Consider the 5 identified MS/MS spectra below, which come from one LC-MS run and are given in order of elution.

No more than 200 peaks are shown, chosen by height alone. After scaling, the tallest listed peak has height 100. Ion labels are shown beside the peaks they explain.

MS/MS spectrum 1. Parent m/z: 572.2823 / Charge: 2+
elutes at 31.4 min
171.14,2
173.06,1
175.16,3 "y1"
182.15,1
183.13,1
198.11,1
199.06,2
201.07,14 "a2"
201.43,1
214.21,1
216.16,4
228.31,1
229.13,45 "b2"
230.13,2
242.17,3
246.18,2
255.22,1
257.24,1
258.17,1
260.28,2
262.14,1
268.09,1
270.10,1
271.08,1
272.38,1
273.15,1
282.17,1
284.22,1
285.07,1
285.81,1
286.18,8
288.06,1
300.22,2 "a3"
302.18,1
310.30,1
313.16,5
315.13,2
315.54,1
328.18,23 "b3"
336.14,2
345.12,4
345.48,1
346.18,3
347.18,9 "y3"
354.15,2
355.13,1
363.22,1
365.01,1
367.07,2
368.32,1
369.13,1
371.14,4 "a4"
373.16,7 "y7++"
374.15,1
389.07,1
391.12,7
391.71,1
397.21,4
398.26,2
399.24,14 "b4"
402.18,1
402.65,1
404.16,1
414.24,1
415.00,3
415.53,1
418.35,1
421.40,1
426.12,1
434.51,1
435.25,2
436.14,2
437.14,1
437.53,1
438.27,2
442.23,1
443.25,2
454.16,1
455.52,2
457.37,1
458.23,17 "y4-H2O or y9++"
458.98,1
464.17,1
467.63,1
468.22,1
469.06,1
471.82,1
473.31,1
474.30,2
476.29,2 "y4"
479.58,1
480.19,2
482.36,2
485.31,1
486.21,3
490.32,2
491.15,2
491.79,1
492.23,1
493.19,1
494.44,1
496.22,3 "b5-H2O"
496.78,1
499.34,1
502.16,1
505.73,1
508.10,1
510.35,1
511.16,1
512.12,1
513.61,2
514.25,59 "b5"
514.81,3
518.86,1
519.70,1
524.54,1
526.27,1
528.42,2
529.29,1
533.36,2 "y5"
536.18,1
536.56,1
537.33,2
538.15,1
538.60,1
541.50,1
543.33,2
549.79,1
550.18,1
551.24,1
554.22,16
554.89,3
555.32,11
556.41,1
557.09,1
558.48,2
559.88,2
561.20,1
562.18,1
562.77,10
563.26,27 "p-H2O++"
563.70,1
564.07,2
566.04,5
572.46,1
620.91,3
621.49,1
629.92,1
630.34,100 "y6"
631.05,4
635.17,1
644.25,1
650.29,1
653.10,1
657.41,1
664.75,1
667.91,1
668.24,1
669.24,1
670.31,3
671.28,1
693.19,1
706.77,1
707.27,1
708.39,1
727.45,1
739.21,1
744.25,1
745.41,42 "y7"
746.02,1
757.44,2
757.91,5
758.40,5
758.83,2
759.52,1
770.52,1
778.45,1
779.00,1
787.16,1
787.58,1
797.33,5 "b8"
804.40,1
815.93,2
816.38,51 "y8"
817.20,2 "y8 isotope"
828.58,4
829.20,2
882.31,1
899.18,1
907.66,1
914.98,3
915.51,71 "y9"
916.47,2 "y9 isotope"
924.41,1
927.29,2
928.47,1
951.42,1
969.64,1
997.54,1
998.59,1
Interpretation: VEVADPGETAR
Conf.: almost certain, 99%
Alternative assignments: none
Mods: none; Molecular formula: C47H78N14O19; Explained intensity: 63%; Bonds covered: 8 of 10

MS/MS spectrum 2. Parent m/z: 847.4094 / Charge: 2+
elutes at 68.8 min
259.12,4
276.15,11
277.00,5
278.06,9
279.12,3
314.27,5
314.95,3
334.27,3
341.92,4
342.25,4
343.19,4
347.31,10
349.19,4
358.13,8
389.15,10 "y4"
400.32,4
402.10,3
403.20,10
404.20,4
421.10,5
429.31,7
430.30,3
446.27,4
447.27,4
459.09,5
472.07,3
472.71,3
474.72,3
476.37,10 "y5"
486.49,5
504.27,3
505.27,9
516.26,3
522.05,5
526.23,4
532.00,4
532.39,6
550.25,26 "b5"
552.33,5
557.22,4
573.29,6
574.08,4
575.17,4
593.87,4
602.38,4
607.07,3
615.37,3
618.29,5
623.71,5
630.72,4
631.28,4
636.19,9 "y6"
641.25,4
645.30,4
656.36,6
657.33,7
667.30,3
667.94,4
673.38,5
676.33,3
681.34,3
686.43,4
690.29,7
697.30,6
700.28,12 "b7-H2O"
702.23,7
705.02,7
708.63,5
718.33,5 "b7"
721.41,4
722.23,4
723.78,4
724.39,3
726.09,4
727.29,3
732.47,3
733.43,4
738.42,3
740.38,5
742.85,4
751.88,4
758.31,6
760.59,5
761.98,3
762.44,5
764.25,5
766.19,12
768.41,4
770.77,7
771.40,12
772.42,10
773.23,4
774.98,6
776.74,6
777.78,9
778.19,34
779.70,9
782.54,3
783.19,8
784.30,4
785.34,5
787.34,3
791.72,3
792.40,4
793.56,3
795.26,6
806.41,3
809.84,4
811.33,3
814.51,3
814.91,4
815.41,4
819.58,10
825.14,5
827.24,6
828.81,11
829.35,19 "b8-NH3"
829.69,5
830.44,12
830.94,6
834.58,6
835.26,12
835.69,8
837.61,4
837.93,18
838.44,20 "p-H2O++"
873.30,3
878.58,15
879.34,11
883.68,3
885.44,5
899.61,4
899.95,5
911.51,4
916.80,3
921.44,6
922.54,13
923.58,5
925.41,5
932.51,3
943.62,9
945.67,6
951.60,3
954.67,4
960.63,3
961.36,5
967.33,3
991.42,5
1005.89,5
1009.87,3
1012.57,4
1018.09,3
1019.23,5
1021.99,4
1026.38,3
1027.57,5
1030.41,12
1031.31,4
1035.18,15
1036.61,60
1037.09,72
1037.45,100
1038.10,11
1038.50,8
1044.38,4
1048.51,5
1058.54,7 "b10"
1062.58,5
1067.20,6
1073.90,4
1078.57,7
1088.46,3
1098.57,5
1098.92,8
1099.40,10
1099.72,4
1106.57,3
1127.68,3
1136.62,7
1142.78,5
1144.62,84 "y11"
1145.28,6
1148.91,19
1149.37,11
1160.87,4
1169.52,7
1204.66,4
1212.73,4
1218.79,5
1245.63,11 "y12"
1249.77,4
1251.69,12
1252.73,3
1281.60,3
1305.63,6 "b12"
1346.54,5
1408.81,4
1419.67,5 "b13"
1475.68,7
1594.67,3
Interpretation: GVEYTPAQVIC[Carbamidomethyl]SNGAK
Conf.: almost certain, 99%
Alternative assignments: none
Mods: carbamidomethylation on C11; Molecular formula: C72H116N20O25S; Explained intensity: 15%; Bonds covered: 7 of 15

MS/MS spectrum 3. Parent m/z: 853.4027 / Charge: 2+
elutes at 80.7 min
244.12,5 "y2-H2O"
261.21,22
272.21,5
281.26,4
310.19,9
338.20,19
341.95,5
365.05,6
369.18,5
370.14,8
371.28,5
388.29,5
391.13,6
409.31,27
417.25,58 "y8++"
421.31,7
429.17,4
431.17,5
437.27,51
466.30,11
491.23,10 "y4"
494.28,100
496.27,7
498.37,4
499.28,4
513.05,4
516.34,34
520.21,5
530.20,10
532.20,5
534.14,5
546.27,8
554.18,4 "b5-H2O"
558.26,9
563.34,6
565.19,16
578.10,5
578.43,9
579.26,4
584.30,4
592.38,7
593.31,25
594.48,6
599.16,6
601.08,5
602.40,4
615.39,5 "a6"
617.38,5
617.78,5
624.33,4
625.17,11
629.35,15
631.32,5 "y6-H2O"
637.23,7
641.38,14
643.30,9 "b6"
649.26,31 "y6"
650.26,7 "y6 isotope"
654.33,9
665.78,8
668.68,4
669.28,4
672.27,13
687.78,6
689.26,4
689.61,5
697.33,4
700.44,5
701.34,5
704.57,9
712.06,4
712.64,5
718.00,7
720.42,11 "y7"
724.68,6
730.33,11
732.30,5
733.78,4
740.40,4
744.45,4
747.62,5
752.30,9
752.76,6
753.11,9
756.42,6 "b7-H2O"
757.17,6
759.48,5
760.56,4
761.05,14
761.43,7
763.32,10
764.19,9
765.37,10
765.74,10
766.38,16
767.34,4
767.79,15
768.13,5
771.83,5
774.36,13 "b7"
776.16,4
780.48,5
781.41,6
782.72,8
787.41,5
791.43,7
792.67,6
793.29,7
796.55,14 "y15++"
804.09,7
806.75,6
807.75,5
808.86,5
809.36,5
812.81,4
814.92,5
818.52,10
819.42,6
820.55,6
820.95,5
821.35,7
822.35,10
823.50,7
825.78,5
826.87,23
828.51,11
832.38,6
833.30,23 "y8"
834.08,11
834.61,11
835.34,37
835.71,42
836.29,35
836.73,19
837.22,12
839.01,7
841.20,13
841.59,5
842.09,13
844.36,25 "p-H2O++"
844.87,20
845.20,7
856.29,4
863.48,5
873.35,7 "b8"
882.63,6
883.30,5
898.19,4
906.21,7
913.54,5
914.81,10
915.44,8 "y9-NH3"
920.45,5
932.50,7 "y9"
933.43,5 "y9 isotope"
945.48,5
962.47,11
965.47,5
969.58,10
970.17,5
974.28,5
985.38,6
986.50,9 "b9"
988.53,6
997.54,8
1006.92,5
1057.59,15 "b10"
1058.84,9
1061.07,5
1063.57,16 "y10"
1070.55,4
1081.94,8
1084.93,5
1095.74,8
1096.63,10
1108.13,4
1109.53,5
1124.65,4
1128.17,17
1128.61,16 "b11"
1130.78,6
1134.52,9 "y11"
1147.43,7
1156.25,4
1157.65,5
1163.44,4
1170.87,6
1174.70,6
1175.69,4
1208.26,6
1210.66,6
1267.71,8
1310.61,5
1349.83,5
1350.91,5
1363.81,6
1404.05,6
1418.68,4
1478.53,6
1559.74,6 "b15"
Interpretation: NIESQAMVLAASNDDK
Conf.: almost certain, 99%
Alternative assignments: none
Mods: none; Molecular formula: C69H116N20O28S; Explained intensity: 17%; Bonds covered: 10 of 15

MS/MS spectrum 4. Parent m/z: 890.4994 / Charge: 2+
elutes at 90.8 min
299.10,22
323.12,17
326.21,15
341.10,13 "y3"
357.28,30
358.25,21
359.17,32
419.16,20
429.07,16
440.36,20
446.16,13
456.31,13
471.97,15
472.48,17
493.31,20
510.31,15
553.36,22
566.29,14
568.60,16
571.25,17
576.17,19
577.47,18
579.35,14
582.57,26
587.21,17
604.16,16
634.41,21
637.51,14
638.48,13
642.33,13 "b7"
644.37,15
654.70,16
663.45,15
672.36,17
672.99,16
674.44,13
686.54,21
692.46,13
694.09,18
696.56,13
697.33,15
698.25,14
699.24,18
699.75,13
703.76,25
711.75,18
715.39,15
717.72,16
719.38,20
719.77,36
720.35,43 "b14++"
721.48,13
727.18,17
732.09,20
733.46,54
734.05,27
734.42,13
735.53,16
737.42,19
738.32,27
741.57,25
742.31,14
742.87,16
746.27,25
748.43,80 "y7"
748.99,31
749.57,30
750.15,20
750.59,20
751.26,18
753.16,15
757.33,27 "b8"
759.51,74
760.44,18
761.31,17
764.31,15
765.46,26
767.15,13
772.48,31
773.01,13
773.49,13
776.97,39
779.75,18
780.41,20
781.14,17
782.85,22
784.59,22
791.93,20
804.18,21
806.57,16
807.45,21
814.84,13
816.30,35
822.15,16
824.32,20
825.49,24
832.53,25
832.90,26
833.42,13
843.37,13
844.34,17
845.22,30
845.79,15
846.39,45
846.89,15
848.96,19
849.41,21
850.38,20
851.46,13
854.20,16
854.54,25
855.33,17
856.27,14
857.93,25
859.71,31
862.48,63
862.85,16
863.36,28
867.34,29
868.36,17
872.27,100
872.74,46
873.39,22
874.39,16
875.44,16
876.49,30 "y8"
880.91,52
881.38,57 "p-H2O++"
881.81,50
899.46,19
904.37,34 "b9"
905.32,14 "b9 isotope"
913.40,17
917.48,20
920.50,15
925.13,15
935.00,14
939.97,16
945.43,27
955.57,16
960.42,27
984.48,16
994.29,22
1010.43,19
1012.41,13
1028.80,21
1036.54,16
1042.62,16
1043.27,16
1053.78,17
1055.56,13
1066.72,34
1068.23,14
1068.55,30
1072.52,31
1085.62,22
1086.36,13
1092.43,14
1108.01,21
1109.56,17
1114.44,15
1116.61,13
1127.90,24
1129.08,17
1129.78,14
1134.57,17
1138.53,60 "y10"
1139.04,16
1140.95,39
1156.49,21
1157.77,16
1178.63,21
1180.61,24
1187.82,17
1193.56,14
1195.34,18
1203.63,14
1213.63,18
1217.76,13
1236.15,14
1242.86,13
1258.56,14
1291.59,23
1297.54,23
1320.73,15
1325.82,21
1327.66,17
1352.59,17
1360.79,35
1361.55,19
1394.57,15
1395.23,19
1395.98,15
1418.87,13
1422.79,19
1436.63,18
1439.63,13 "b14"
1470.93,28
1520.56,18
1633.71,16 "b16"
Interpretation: ASLLSAVDFKPPVNPPK
Conf.: highly likely, 90%
Alternative assignments: none
Mods: none; Molecular formula: C83H134N20O23; Explained intensity: 9%; Bonds covered: 6 of 16

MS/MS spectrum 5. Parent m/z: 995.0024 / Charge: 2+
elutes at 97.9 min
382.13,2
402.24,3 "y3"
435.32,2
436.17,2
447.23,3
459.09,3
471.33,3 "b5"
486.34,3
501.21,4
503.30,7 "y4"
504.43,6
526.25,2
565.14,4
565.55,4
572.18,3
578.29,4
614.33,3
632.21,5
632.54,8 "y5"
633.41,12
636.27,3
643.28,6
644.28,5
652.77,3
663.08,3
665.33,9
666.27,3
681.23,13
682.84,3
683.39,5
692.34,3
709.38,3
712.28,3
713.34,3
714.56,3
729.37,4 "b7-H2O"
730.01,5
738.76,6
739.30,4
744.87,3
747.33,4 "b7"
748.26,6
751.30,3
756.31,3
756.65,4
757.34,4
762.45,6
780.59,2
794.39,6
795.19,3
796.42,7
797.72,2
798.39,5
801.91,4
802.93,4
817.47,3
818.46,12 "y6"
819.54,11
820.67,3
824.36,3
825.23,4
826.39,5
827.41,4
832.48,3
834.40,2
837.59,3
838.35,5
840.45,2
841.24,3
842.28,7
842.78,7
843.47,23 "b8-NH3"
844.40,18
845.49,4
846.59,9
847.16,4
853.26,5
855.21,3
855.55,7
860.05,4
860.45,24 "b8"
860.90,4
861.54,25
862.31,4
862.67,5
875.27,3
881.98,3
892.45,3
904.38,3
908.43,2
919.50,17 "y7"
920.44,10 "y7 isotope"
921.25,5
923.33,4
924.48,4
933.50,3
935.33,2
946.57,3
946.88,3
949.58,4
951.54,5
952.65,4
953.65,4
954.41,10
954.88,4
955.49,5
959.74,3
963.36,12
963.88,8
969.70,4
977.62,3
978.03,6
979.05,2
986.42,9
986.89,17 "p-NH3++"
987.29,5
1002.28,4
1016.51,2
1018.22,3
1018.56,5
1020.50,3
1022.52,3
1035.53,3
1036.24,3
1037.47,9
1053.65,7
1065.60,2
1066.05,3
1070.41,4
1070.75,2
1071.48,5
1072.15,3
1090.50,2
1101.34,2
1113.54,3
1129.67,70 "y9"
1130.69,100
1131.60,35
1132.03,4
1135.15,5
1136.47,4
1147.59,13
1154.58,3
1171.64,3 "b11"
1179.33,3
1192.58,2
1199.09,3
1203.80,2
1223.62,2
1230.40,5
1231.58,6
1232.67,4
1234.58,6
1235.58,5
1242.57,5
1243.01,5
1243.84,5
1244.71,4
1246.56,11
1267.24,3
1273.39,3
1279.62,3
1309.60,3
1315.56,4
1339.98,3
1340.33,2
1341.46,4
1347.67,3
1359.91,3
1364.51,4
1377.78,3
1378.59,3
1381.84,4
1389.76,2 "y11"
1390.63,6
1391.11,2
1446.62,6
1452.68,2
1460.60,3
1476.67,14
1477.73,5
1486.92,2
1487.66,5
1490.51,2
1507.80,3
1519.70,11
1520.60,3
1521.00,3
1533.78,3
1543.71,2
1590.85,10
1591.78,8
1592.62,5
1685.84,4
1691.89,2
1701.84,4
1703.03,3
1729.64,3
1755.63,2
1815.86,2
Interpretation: LNATAEM[Oxidation]IPITWETINR
Conf.: highly likely, 90%
Alternative assignments: none
Mods: oxidation on M7; Molecular formula: C87H141N23O28S; Explained intensity: 18%; Bonds covered: 9 of 16

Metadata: Source species: Prymnesium parvum. Sample conditions: strain: 12B1; material: lyophilized cell pellet; extract: tryptic peptides (urea/SDS lysate). Peptides were produced with trypsin as the protease. Mass spectrometer: Orbitrap Fusion. Fragmentation method: CID. Fragment masses are of low resolution, good to about 0.5 m/z.